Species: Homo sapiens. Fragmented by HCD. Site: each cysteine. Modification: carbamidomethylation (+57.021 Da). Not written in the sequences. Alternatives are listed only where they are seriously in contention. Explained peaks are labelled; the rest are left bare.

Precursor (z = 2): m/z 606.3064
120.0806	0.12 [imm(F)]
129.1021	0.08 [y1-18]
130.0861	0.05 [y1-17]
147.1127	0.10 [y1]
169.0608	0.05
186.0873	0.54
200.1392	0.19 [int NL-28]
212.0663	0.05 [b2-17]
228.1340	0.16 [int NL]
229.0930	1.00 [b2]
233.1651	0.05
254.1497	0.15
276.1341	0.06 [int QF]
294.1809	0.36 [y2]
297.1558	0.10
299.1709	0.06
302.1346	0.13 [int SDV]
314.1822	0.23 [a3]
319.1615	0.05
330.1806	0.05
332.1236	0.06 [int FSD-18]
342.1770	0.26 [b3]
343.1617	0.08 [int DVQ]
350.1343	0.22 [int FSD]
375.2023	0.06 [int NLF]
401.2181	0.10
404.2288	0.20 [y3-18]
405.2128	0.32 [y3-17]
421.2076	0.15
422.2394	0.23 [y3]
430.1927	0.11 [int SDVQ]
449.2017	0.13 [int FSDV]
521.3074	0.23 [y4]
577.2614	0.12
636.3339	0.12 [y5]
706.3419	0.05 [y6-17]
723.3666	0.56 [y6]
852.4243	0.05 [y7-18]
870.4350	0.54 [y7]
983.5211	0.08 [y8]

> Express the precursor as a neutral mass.
1210.598 Da, calculated as (m/z − 1.00728) × 2.

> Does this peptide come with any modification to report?
Yes, it bears carbamylation on the N-terminus.

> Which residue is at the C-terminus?
That is lysine (K).

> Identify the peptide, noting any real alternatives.
* (+43.01)-ANLFSDVQFK - 99%